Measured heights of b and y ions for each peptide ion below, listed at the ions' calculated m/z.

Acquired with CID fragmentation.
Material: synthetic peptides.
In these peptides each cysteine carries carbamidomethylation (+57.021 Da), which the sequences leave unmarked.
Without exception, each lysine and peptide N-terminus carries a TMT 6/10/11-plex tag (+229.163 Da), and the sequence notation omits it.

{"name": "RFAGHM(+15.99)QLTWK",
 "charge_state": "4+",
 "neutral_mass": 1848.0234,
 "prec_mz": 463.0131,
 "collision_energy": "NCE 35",
 "mz": [281.68, 315.84, 332.21, 358.52, 376.28, 388.75, 396.88, 399.73, 415.89, 429.90, 452.78, 473.25, 491.93, 526.29, 537.28, 562.36, 593.82, 594.82, 604.38, 623.33, 644.35, 663.40, 776.49],
 "intensity": [12, 3, 7, 63, 44, 2, 100, 19, 3, 31, 6, 7, 12, 5, 29, 58, 22, 7, 1, 3, 28, 35, 2],
 "label": ["y2^2+", "b6^3+", "y3^2+", "b7^3+", "y1", "y4^2+", "y7^3+", "b5^2+", "y8^3+", "b9^3+", "y5^2+", "b6^2+", "b10^3+", "y6^2+", "b7^2+", "y2", "b8^2+", "y7^2+", "b3", "y8^2+", "b9^2+", "y3", "y4"]}

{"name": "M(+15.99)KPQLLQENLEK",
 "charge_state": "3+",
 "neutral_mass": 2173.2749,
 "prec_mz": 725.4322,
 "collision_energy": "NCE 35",
 "mz": [376.28, 377.21, 480.29, 505.32, 536.83, 593.38, 618.40, 657.40, 732.45, 778.95, 835.49, 861.49, 899.55, 989.55, 1102.63],
 "intensity": [57, 14, 14, 100, 43, 86, 43, 43, 43, 71, 57, 43, 43, 57, 14],
 "label": ["y1", "b1", "b4^2+", "y2", "b5^2+", "b6^2+", "y3", "b7^2+", "y4", "b9^2+", "b10^2+", "y5", "y11^2+", "y6", "y7"]}

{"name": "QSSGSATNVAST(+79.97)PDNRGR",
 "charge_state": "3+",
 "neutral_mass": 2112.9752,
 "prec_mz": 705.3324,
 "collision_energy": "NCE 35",
 "mz": [232.14, 251.65, 309.16, 357.69, 358.23, 388.24, 445.26, 448.19, 491.71, 502.28, 527.23, 532.29, 576.76, 589.31, 617.31, 633.78, 676.35, 684.31, 714.36, 747.38, 763.34, 791.85, 835.37, 848.43, 878.88, 895.38, 941.93, 962.47, 970.44, 982.41, 1053.45, 1061.54, 1132.58, 1219.61, 1497.68, 1612.71],
 "intensity": [3, 64, 1, 100, 40, 2, 4, 3, 4, 8, 9, 7, 4, 3, 4, 6, 8, 15, 5, 11, 2, 2, 2, 10, 6, 2, 6, 17, 9, 8, 8, 11, 11, 4, 2, 5],
 "label": ["y2", "y4^2+", "y5^2+", "y6^2+", "b1", "y3", "b2", "y7^2+", "y8^2+", "y4", "y9^2+", "b3", "y10^2+", "b4", "y5", "y11^2+", "b5", "y12^2+", "y6", "b6", "y14^2+", "y15^2+", "y16^2+", "b7", "y17^2+", "y7", "b16^2+", "b8", "b17^2+", "y8", "y9", "b9", "b10", "b11", "b13", "b14"]}

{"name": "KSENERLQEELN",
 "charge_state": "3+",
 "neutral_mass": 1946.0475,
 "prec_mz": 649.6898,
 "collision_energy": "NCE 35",
 "mz": [246.14, 294.22, 337.73, 402.26, 459.28, 515.76, 523.80, 572.78, 587.43, 601.85, 632.29, 658.39, 722.42, 786.94, 851.46, 901.47, 908.00, 917.55, 1144.56],
 "intensity": [2, 3, 2, 14, 8, 15, 19, 2, 3, 14, 3, 5, 8, 20, 100, 5, 59, 2, 2],
 "label": ["y2", "b1^2+", "b2^2+", "b3^2+", "b4^2+", "y8^2+", "b5^2+", "y9^2+", "b1", "b6^2+", "y5", "b7^2+", "b8^2+", "b9^2+", "b10^2+", "y7", "b11^2+", "b4", "y9"]}

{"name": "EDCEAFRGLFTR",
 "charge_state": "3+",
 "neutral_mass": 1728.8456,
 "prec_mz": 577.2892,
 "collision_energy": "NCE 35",
 "mz": [175.12, 276.17, 359.21, 375.22, 423.24, 448.76, 474.24, 484.28, 536.32, 548.80, 569.26, 593.34, 597.77, 628.81, 634.27, 654.32, 686.33, 727.85, 749.44, 763.31, 778.37, 834.35, 981.42],
 "intensity": [6, 2, 5, 3, 8, 2, 55, 90, 4, 17, 14, 25, 7, 100, 8, 16, 17, 33, 4, 30, 35, 12, 4],
 "label": ["y1", "y2", "b1", "y6^2+", "y3", "y7^2+", "b2", "y8^2+", "y4", "y9^2+", "b7^2+", "y5", "b8^2+", "y10^2+", "b3", "b9^2+", "y11^2+", "b10^2+", "y6", "b4", "b11^2+", "b5", "b6"]}

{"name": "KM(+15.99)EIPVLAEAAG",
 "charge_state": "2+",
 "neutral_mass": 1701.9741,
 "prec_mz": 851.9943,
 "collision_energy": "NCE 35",
 "mz": [586.86, 587.43, 643.40, 678.92, 727.40, 734.46, 743.44, 778.96, 814.48, 863.51, 976.59, 1172.71, 1285.80, 1356.83],
 "intensity": [18, 2, 28, 31, 6, 2, 68, 100, 59, 3, 19, 6, 4, 2],
 "label": ["b6^2+", "b1", "b7^2+", "b8^2+", "y8", "b2", "b9^2+", "b10^2+", "b11^2+", "b3", "b4", "b6", "b7", "b8"]}

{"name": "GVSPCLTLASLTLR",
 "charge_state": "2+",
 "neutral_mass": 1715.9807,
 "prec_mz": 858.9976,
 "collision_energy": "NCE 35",
 "mz": [287.19, 288.20, 386.26, 387.25, 389.25, 473.29, 502.33, 570.34, 574.33, 589.37, 622.86, 660.40, 715.91, 730.38, 773.49, 843.46, 874.54, 944.51, 987.62, 1057.59, 1128.63, 1147.65, 1215.66, 1244.70, 1328.74, 1331.74, 1429.79, 1430.80, 1542.88],
 "intensity": [18, 3, 31, 3, 2, 46, 4, 7, 1, 9, 2, 16, 5, 19, 13, 27, 18, 24, 12, 18, 22, 9, 11, 100, 7, 65, 8, 13, 6],
 "label": ["b1", "y2", "b2", "y7^2+", "y3", "b3", "y4", "b4", "y10^2+", "y5", "y11^2+", "y6", "y13^2+", "b5", "y7", "b6", "y8", "b7", "y9", "b8", "b9", "y10", "b10", "y11", "b11", "y12", "b12", "y13", "b13"]}

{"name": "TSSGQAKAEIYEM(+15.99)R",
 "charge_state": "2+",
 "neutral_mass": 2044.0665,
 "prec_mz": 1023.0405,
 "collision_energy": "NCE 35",
 "mz": [322.15, 331.22, 418.25, 451.20, 464.22, 505.28, 559.83, 562.30, 595.35, 614.26, 642.84, 659.87, 690.36, 716.41, 727.34, 742.39, 761.40, 770.90, 797.95, 814.42, 856.39, 857.94, 862.47, 927.42, 935.98, 1118.66, 1189.69, 1284.68, 1318.74, 1355.72, 1431.82, 1483.78, 1540.80, 1594.88, 1627.83, 1714.86, 1723.93, 1870.96],
 "intensity": [17, 8, 13, 6, 1, 11, 6, 8, 6, 12, 2, 16, 27, 18, 37, 2, 24, 12, 33, 4, 13, 19, 63, 33, 29, 54, 28, 12, 99, 9, 37, 1, 8, 21, 6, 10, 100, 9],
 "label": ["y2", "b1", "b2", "y3", "y7^2+", "b3", "b7^2+", "b4", "b8^2+", "y4", "y8^2+", "b9^2+", "b5", "b10^2+", "y5", "y10^2+", "b6", "y11^2+", "b11^2+", "y12^2+", "y6", "y13^2+", "b12^2+", "y7", "b13^2+", "b7", "b8", "y8", "b9", "y9", "b10", "y10", "y11", "b11", "y12", "y13", "b12", "b13"]}

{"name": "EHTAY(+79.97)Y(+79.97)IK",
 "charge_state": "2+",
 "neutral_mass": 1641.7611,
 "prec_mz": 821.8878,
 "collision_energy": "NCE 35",
 "mz": [359.21, 376.28, 489.36, 496.27, 597.32, 634.25, 642.79, 668.36, 911.39, 975.42, 1046.46, 1147.50, 1154.42, 1267.50, 1284.56],
 "intensity": [74, 100, 22, 48, 32, 7, 16, 31, 15, 33, 37, 46, 28, 75, 53],
 "label": ["b1", "y1", "y2", "b2", "b3", "b7^2+", "y7^2+", "b4", "b5", "y4", "y5", "y6", "b6", "b7", "y7"]}

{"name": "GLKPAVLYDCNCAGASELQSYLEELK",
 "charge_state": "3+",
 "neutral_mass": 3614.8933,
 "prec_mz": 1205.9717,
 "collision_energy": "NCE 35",
 "mz": [376.28, 379.27, 400.28, 430.77, 463.32, 489.36, 512.85, 569.39, 618.40, 619.85, 650.92, 676.39, 708.44, 747.45, 757.53, 788.45, 819.94, 845.47, 854.59, 860.53, 883.97, 925.62, 961.01, 963.99, 989.52, 1021.01, 1023.59, 1024.69, 1068.55, 1101.02, 1110.62, 1133.07, 1137.78, 1158.54, 1189.62, 1238.68, 1240.07, 1253.65, 1296.61, 1297.16, 1300.84, 1346.15, 1351.77, 1378.69, 1381.66, 1415.87, 1430.19, 1435.24, 1480.81, 1499.76, 1564.28, 1567.84, 1575.90, 1608.82, 1620.82, 1638.88, 1665.36, 1689.94, 1695.90, 1766.94, 1849.97, 1921.01, 1926.97, 1978.03],
 "intensity": [20, 3, 3, 1, 3, 17, 15, 11, 24, 3, 13, 3, 60, 28, 33, 9, 3, 17, 4, 35, 4, 35, 59, 4, 64, 7, 39, 88, 36, 5, 76, 100, 21, 8, 36, 47, 25, 73, 8, 37, 16, 5, 44, 41, 4, 24, 11, 53, 31, 35, 36, 59, 7, 7, 73, 17, 1, 13, 43, 17, 7, 11, 7, 5],
 "label": ["y1", "b3^2+", "b2", "y5^2+", "b5^2+", "y2", "b6^2+", "b7^2+", "y3", "y8^2+", "b8^2+", "y9^2+", "b9^2+", "y4", "b3", "b10^2+", "y12^2+", "b11^2+", "b4", "y5", "y14^2+", "b5", "b13^2+", "y15^2+", "b14^2+", "y16^2+", "y6", "b6", "b16^2+", "y17^2+", "y7", "b17^2+", "b7", "y18^2+", "b18^2+", "y8", "y19^2+", "b19^2+", "y20^2+", "b20^2+", "b8", "y21^2+", "y9", "b21^2+", "y22^2+", "b9", "y23^2+", "b22^2+", "y10", "b23^2+", "b24^2+", "y11", "b10", "y24^2+", "b25^2+", "y12", "y25^2+", "b11", "y13", "y14", "b12", "b13", "y15", "b14"]}

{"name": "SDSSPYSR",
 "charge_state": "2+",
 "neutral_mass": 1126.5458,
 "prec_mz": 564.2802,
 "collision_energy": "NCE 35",
 "mz": [175.12, 262.15, 317.20, 425.21, 432.23, 519.26, 522.27, 606.29, 609.30, 696.33, 703.35, 811.36, 866.41, 953.44],
 "intensity": [7, 2, 5, 1, 94, 12, 13, 38, 6, 100, 1, 8, 27, 20],
 "label": ["y1", "y2", "b1", "y3", "b2", "b3", "y4", "b4", "y5", "y6", "b5", "y7", "b6", "b7"]}

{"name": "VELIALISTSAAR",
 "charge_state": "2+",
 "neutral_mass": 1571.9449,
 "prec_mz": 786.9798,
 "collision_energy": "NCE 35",
 "mz": [296.66, 317.19, 329.24, 404.23, 458.28, 505.27, 571.37, 592.30, 684.45, 705.39, 755.49, 818.47, 868.57, 889.51, 981.65, 1002.59, 1068.69, 1115.68, 1244.72, 1398.84],
 "intensity": [1, 2, 25, 3, 83, 6, 78, 35, 68, 36, 89, 39, 74, 100, 38, 70, 11, 57, 70, 9],
 "label": ["y6^2+", "y3", "b1", "y4", "b2", "y5", "b3", "y6", "b4", "y7", "b5", "y8", "b6", "y9", "b7", "y10", "b8", "y11", "y12", "b12"]}

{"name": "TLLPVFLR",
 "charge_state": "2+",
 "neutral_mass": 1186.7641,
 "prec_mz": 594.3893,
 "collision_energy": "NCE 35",
 "mz": [175.12, 288.20, 316.20, 331.22, 372.74, 429.28, 435.27, 444.30, 534.34, 557.39, 631.39, 654.44, 744.48, 753.51, 857.56, 900.58, 1013.66],
 "intensity": [14, 4, 1, 27, 1, 1, 4, 43, 2, 100, 74, 6, 33, 76, 48, 60, 36],
 "label": ["y1", "y2", "y5^2+", "b1", "y6^2+", "y7^2+", "y3", "b2", "y4", "b3", "y5", "b4", "y6", "b5", "y7", "b6", "b7"]}